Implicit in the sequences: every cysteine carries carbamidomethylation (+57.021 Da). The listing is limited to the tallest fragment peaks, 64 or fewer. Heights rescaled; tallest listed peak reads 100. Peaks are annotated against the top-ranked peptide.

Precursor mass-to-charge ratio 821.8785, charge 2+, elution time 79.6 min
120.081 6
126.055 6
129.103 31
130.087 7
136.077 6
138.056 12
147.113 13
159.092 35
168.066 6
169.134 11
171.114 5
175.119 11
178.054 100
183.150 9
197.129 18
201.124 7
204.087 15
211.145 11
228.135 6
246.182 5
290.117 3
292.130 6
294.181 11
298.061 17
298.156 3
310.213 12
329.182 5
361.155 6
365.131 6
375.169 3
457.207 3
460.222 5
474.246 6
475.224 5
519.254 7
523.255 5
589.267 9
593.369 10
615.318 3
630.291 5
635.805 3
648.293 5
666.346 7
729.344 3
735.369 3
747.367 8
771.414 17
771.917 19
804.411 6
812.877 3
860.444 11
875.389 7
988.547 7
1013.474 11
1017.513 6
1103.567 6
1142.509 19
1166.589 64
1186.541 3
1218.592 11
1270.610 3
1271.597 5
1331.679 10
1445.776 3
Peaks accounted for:
- imm W, 159.092
- y1-H2O, 129.103
- y9, 1142.509
- y1, 147.113
- y8, 1013.474
- y1-NH3, 130.087
- imm Y, 136.077
- b5, 630.291
- y2, 246.182
- y10, 1270.610
- y10^2+, 635.805
- y6, 735.369
- prec-H2O^2+, 812.877
Hits:
- DAWKEYDSCELVK - almost certain
Monoisotopic mass: 1641.7345 Da
Taxon: Nematostella vectensis
Neutral mass: 1641.742 Da
Order not shown by the fragments: D1-W3, Y6-D7, S8-L11

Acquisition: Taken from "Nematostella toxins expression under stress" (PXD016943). organism=Nematostella vectensis. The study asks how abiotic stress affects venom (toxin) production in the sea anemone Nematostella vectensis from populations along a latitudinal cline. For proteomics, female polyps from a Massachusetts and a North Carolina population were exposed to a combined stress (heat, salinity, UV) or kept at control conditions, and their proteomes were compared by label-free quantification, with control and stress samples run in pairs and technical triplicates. Three female polyps per tube frozen in liquid nitrogen, lysed in 8 M urea/400 mM ammonium bicarbonate, centrifuged, BCA assay; 10 µg protein analysed by LC-MS/MS on Q Exactive Plus, label-free quantification, technical triplicates. The digest was prepared with trypsin. Tandem mass spectra were obtained by HCD.